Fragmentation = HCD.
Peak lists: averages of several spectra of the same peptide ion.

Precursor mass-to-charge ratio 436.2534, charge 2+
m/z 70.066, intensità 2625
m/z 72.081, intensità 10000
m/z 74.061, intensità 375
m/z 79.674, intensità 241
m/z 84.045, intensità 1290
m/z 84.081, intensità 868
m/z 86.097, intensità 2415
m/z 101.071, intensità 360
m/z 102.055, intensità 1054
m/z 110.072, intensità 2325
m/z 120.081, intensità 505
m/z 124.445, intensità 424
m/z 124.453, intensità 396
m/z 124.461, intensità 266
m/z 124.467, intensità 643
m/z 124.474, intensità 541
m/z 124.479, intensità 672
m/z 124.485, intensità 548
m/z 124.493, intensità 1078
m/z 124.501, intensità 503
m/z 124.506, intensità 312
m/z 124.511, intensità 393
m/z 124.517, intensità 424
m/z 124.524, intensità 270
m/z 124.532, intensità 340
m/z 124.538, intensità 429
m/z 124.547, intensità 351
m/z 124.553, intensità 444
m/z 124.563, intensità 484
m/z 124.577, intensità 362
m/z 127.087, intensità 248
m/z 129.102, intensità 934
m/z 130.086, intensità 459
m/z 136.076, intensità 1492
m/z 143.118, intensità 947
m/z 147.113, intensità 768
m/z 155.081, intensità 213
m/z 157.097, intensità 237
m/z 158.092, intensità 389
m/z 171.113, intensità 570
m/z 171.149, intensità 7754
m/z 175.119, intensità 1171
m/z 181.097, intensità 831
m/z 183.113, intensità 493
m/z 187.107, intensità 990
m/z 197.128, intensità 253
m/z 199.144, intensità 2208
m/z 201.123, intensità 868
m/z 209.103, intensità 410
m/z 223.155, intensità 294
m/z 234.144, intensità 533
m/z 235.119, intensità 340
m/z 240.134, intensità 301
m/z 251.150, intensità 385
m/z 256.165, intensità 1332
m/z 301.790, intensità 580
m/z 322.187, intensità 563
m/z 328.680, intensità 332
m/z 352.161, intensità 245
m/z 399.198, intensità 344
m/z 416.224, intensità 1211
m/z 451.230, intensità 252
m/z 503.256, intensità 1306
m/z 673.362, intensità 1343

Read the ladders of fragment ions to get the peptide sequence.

Precursor at m/z 436.2534 and 2+, hence neutral mass 870.492 Da.

y series, C-terminal end first, starting from the mass of water plus a proton (19.018):
y1 175.119: +156.101 = R
y? 416.224: +241.105 = a gap of unknown composition
y? 503.256: +87.032 = S
y? 673.362: +170.106 = a mass that would fit A + V, or G + L/I
Spacing between the final y ion and MH+: 198.14 = a gap consistent with V + V

Beginning at a proton (1.007), read the b ions from the N-terminus:
b2 199.144: +198.137 = a gap consistent with V + V
b3 256.165: +57.021 = G

The complement of y 503.256 lies 113.09 from b 256.165: L/I

Reading, N- to C-terminus: (198.137 Da)GLS(241.105 Da)R (unresolved stretches are given as masses). L is written for L/I.

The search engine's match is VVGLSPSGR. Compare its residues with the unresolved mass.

198.137: VV, 198.137 by calculation
241.105: PSG, 241.106 by calculation
Its calculated mass is 870.492 Da, and the precursor gives 870.492.

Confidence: high, 99%
Peak labels:
| m/z | ion |
|---|---|
| 70.07 | imm P |
| 72.08 | imm V |
| 86.10 | imm L/I |
| 129.10 | internal VG-CO |
| 143.12 | internal GL-CO |
| 157.10 | internal VG |
| 158.09 | y(1)-NH3 |
| 171.11 | internal GL |
| 171.15 | a(2) |
| 175.12 | y(1) |
| 183.11 | internal LS-H2O |
| 199.14 | b(2) |
| 201.12 | internal LS |
| 256.17 | b(3) |
| 399.20 | y(4)-NH3 |
| 416.22 | y(4) |
| 503.26 | y(5) |
| 673.36 | y(7) |